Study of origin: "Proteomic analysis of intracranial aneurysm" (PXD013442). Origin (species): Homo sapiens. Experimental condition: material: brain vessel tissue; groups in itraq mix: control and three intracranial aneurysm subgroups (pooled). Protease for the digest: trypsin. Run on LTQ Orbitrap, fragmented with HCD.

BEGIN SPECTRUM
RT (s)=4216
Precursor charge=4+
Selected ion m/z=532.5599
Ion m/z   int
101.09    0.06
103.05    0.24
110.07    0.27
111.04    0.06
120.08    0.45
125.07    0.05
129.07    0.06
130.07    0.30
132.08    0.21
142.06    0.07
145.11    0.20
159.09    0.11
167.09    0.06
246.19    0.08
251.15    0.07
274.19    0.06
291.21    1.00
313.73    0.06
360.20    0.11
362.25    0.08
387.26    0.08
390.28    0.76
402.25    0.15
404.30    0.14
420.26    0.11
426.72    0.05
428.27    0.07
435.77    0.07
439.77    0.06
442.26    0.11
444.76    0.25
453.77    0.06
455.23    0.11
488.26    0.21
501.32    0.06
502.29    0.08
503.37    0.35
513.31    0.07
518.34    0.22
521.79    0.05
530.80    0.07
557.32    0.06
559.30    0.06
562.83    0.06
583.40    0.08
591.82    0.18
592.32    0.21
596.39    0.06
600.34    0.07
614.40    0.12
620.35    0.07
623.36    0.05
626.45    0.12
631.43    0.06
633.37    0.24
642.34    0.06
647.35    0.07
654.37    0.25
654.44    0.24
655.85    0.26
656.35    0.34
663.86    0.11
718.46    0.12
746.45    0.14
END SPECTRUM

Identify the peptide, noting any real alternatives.
1. [+144.1021]-K[+144.1021]FPSGTFEQVSQLVK[+144.1021] - confident

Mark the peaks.
y1	291.21
y2	390.28
immonium F	120.08
y3	503.37
b9^2 M+1	656.35
b9^2	655.85
b6-18^2	444.76
b8^2 M+1	592.32
whole tag	145.11
b8^2	591.82
y5	718.46
y4-17	614.40
y1-17	274.19
b6^2	453.77
y4	631.43

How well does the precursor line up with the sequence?
m/z (calc) = 532.5598; error = +0.2 ppm.

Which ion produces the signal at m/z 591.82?
At m/z 591.82 the ion is b8^2, which denotes the first 8 residues (KFPSGTFE), charge 2+.

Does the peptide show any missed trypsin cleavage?
Missed sites: 1, after K1.

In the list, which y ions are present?
y1, y2, y3, y4 and y5.